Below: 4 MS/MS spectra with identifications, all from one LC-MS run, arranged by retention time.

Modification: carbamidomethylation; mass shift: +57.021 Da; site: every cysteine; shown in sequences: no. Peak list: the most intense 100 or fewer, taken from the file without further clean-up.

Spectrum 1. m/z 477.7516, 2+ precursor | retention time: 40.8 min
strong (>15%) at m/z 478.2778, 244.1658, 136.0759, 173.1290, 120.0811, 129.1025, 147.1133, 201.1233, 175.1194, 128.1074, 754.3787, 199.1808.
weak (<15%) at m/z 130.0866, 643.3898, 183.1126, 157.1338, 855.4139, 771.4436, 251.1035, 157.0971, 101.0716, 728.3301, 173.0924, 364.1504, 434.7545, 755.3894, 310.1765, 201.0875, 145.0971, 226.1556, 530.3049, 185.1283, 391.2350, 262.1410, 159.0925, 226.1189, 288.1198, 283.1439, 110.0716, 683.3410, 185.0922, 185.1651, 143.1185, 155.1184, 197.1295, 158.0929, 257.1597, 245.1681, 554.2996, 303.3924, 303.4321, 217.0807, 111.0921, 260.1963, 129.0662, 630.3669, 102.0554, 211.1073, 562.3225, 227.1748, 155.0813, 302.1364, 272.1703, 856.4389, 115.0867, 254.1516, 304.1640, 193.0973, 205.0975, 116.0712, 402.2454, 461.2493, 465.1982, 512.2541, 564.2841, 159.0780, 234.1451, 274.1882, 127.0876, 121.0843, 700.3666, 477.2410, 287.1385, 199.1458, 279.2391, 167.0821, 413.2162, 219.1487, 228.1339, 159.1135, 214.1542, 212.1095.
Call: VTAEYFPK
Assignment confidence: 99%
Chemical formula: C46H67N9O13; Mass error: +2.9 ppm; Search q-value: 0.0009
Identified fragments:
  244.17 y2
  136.08 imm Y
  173.13 a2
  120.08 imm F
  129.10 y1-H2O
  147.11 y1
  201.12 b2
  754.38 y6
  130.09 y1-NH3
  183.11 b2-H2O
  364.15 int(AEY)
  226.16 y2-H2O
  391.24 y3
  683.34 y5
  245.17 y2 isotope
  554.30 y4
  102.06 imm E
  302.14 int(TAE)
  254.15 b3-H2O
  465.20 int(TAEY)
  121.08 imm F isotope
Probably mixed in: SPQLQNLR, 2+, precursor 478.27. Ions: y1 175.12, b2 185.09, y3 402.25, y4 530.30, y5 643.39, y6 771.44

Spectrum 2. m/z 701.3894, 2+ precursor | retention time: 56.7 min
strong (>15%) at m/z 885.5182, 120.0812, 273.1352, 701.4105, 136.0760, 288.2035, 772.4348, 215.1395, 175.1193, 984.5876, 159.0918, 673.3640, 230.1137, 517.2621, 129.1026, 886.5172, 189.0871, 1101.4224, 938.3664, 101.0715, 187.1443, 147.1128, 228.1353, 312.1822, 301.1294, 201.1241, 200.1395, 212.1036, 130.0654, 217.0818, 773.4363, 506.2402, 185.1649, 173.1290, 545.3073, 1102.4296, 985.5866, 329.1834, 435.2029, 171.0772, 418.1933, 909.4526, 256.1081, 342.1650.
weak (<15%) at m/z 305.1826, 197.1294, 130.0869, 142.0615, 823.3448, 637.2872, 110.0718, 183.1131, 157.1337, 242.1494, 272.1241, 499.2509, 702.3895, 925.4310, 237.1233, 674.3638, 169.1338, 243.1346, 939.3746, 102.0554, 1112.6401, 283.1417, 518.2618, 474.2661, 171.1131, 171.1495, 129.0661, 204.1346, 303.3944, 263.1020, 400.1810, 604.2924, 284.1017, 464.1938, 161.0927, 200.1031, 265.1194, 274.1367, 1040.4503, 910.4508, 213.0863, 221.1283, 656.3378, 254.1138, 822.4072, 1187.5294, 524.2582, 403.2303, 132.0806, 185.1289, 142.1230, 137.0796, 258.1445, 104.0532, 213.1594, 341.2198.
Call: TSTQVLVQAADLR
Assignment confidence: 99%
Chemical formula: C59H104N18O21; Mass error: +1.4 ppm; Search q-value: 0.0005
Identified fragments:
  885.52 y8
  288.20 y2
  772.43 y7
  175.12 y1
  984.59 y9
  673.36 y6
  517.26 b5
  886.52 y8 isotope
  189.09 b2
  101.07 imm Q
  773.44 y7 isotope
  545.31 y5
  985.59 y9 isotope
  329.18 int(TQV)
  171.08 b2-H2O
  418.19 b4
  272.12 b3-H2O
  499.25 b5-H2O
  674.36 y6 isotope
  1112.64 y10
  518.26 b5 isotope
  474.27 y4
  400.18 b4-H2O
  161.09 a2
  656.34 y6-NH3
  403.23 y3
  341.22 int(QVL)

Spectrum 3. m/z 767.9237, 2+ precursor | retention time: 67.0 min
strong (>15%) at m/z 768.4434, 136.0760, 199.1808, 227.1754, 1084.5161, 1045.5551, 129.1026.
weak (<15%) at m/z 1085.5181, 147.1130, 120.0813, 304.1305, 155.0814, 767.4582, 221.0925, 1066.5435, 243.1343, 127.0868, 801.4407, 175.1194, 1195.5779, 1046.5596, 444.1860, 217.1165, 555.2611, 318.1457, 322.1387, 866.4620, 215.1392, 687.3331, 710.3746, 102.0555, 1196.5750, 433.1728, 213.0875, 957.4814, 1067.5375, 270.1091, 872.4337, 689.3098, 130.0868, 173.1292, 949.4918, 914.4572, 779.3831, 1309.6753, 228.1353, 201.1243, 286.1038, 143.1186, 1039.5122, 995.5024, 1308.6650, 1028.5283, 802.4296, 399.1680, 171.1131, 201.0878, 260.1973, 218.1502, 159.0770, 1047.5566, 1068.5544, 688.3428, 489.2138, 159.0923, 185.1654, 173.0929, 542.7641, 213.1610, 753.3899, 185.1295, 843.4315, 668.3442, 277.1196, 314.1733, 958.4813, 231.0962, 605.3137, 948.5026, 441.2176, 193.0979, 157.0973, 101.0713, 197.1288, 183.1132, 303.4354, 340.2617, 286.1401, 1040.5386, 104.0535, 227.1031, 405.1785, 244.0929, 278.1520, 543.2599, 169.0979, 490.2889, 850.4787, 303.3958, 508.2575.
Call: IIIEAEGVSYEIAK
Assignment confidence: 99%
Chemical formula: C70H115N15O23; Mass error: +2.5 ppm; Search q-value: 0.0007
Identified fragments:
  136.08 imm Y
  199.18 a2
  227.18 b2
  129.10 y1-H2O
  147.11 y1
  1066.54 y10
  1195.58 y11
  866.46 y8
  710.37 y6
  102.06 imm E
  1196.58 y11 isotope
  1067.54 y10 isotope
  130.09 y1-NH3
  1309.68 y12 isotope
  201.12 y2-NH3
  995.50 y9
  1308.67 y12
  218.15 y2
  314.17 int(IEA)
  340.26 b3
  286.14 int(EGV)

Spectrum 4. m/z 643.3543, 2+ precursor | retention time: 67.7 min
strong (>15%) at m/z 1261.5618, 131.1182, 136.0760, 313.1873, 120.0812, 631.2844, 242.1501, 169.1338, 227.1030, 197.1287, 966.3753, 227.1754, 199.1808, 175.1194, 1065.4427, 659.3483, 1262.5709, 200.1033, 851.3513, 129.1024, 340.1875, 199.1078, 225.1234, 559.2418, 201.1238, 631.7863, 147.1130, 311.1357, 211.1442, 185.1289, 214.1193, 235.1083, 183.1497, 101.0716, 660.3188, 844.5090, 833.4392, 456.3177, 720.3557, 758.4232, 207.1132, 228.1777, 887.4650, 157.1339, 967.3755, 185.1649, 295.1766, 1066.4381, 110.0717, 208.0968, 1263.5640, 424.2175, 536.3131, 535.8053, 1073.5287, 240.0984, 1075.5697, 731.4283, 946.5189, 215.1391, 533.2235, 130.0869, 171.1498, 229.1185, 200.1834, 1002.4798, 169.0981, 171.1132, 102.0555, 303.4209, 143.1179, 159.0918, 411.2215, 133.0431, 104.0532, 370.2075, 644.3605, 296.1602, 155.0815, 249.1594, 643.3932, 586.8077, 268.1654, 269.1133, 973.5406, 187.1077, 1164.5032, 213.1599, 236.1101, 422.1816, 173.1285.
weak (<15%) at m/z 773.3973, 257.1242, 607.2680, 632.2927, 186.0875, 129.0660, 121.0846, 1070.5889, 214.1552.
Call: IPEILLDTTDR
Assignment confidence: 90%
Chemical formula: C56H96N14O20; Mass error: +1.2 ppm; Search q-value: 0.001
Identified fragments:
  175.12 y1
  340.19 b3
  211.14 b2
  183.15 a2
  833.44 y7
  720.36 y6
  1075.57 y9
  946.52 y8
  102.06 imm E
  586.81 y10++
  607.27 y5
Probably mixed in: LQQALLPVVDYEHCSR, 3+, precursor 643.33. Ions: b2 242.15, b3 370.21, y3 422.18, y4 559.24, y6 851.35, y7 966.38, y8 1065.44, y10 1261.56

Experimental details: Proteins were subjected to digestion with trypsin. Fragmentation was done with HCD.